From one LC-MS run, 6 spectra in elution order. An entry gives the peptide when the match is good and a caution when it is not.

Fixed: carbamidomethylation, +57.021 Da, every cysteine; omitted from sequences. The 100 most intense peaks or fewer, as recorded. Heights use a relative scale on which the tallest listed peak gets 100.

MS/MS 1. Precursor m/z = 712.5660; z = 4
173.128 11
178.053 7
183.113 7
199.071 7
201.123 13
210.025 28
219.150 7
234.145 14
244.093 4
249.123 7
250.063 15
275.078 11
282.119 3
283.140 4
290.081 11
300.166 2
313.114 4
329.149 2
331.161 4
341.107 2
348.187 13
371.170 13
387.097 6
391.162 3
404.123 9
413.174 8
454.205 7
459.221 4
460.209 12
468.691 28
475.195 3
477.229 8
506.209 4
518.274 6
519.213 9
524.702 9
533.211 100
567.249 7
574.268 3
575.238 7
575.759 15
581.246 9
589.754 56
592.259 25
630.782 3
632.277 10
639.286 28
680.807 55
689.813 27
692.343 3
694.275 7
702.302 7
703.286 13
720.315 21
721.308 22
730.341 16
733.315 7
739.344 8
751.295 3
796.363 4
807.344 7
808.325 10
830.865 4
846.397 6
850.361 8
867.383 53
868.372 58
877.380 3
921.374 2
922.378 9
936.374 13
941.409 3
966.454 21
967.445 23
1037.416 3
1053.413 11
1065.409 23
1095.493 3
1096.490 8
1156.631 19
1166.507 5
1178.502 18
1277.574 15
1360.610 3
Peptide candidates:
1. GSHSHGMGGQEIVTVNCEVFENENSK isolated at M+1, leaning, 65%
2. GSHSHGMGGQEIVTVNCEVFEN[Deamidated]ENSK, doubtful, 15%
3. GSHSHGMGGQEIVTVN[Deamidated]CEVFENENSK, doubtful, 5%
Fragment assignments for the leading candidate: [(173.128, "int VT-CO"), (183.113, "int VT-H2O"), (201.123, "int VT"), (234.145, "y2"), (244.093, "int EN"), (275.078, "int NC"), (282.119, "b3"), (290.081, "int CE"), (331.161, "y3-NH3"), (348.187, "y3"), (391.162, "int FEN"), (404.123, "int NCE"), (459.221, "y4-H2O"), (460.209, "b14³⁺"), (468.691, "b10²⁺"), (475.195, "int TVNC"), (477.229, "y4"), (506.209, "b5"), (524.702, "b11-NH3²⁺"), (533.211, "b11²⁺"), (581.246, "b12-NH3²⁺"), (589.754, "b12²⁺"), (630.782, "b13-NH3²⁺"), (639.286, "b13²⁺"), (680.807, "b14-H2O²⁺"), (689.813, "b14²⁺"), (694.275, "b7"), (702.302, "y6-H2O"), (703.286, "y6-NH3"), (720.315, "y6"), (730.341, "b15-H2O²⁺"), (739.344, "b15²⁺"), (751.295, "b8"), (796.363, "b16²⁺"), (808.325, "b9"), (850.361, "y7-NH3"), (867.383, "y7"), (936.374, "b10"), (966.454, "y8"), (1037.416, "a11"), (1065.409, "b11"), (1095.493, "y9"), (1096.490, "y9 iso1"), (1178.502, "b12"), (1277.574, "b13"), (1360.610, "b14-H2O")]

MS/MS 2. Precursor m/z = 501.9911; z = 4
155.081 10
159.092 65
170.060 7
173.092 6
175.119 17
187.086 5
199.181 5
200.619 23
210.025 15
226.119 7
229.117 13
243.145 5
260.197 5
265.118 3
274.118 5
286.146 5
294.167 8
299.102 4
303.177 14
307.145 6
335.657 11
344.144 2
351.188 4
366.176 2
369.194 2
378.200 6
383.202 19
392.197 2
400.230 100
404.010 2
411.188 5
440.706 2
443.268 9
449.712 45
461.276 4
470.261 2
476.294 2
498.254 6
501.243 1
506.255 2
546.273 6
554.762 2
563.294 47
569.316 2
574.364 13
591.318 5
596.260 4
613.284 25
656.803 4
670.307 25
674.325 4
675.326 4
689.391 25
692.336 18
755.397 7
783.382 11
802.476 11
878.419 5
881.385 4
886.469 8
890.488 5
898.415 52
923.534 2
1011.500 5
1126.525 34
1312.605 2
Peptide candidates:
1. RHGFDGLDLDWEYPGAR isolated at M+1, confident, 99%
Matched intensity: 78% | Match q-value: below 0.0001
Fragment assignments: [(155.081, "int PG"), (159.092, "imm W"), (175.119, "y1"), (200.619, "y4²⁺"), (226.119, "int PGA"), (229.117, "int LD"), (294.167, "b2"), (303.177, "y3"), (307.145, "b5²⁺"), (335.657, "b6²⁺"), (344.144, "int DLD"), (351.188, "b3"), (383.202, "y4-NH3"), (392.197, "b7²⁺"), (400.230, "y4"), (440.706, "b8-H2O²⁺"), (449.712, "b8²⁺"), (470.261, "a4"), (498.254, "b4"), (506.255, "b9²⁺"), (554.762, "b10-H2O²⁺"), (563.294, "y5"), (596.260, "b5-NH3"), (613.284, "b5"), (656.803, "b11²⁺"), (670.307, "b6"), (674.325, "y6-H2O"), (675.326, "y6-H2O iso1"), (692.336, "y6"), (755.397, "a7"), (783.382, "b7"), (878.419, "y7"), (881.385, "b8-NH3"), (898.415, "b8"), (1011.500, "b9"), (1126.525, "b10"), (1312.605, "b11")]

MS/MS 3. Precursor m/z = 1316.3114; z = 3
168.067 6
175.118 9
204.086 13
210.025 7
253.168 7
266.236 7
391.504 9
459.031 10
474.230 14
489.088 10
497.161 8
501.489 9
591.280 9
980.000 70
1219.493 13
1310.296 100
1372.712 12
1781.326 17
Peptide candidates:
1. LRDIQNAASQQFNENAADVTALQEQLEAREEESAR isolated at M+2, tentative, 50%
Fragment assignments: [(175.118, "y1"), (253.168, "b2-NH3"), (474.230, "y8²⁺"), (591.280, "y5"), (980.000, "y17²⁺"), (1372.712, "b12")]

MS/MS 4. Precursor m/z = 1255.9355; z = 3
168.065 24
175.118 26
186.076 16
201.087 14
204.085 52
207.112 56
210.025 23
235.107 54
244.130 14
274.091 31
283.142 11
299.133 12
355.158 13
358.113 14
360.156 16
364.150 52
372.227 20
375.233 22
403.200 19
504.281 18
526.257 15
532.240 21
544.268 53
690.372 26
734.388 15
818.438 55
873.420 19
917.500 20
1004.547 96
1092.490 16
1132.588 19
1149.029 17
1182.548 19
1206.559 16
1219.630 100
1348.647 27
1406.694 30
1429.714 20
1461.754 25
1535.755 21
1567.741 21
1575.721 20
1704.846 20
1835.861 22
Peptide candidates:
1. YAEFSVEQASYVALDKQMDQLESQSVQSVETVR isolated at M+1, leaning, 70%
2. YAEFSVEQASYVALDKQ[Deamidated]MDQLESQSVQSVETVR, doubtful, 15%
Either deamidation, or the instrument picked a heavier isotope.
Fragment assignments for the leading candidate: [(175.118, "y1"), (201.087, "int AE"), (207.112, "a2"), (235.107, "b2"), (244.130, "y4-NH3²⁺"), (364.150, "b3"), (375.233, "y3"), (504.281, "y4"), (690.372, "y6"), (818.438, "y7"), (917.500, "y8"), (1004.547, "y9"), (1132.588, "y10"), (1219.630, "y11"), (1348.647, "y12"), (1461.754, "y13"), (1704.846, "y15"), (1835.861, "y16")]

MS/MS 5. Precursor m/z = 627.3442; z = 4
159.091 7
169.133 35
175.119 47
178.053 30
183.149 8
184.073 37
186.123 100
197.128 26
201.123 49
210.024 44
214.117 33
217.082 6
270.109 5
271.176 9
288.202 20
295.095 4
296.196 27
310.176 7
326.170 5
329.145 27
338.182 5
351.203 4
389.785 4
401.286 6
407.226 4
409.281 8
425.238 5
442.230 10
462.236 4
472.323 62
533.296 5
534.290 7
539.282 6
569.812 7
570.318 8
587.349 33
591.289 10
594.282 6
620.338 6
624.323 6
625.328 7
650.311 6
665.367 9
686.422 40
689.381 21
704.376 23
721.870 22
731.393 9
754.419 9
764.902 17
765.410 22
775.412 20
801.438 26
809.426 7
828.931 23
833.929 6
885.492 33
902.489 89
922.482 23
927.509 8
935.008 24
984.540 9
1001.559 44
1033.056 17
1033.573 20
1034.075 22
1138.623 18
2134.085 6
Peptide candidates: unidentified

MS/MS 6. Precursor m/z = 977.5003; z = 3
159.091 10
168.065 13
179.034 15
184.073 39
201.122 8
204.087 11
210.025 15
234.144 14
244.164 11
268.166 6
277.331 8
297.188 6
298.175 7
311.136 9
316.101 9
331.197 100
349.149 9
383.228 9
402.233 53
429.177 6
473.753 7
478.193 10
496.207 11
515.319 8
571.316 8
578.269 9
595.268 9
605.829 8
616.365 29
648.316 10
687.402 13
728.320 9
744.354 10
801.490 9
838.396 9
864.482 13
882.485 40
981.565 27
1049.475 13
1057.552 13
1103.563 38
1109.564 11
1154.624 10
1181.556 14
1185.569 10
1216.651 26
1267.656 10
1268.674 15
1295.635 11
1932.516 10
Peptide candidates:
1. VPTLATDALVN[Deamidated]GGMDGSILGMDLATLAPSK isolated at M+1, fairly confident, 85%
Matched intensity: 50%
Fragment assignments: [(201.122, "int SI"), (234.144, "y2"), (298.175, "b3"), (331.197, "y3"), (383.228, "int PTLA"), (402.233, "y4"), (515.319, "y5"), (616.365, "y6"), (687.402, "y7"), (864.482, "b9-H2O"), (882.485, "b9"), (981.565, "b10"), (1103.563, "y11"), (1216.651, "y12")]

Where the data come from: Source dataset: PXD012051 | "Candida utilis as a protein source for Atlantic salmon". Species: Salmo salar. Sample conditions: material: blood plasma. Protease used: trypsin. Instrument: Q Exactive.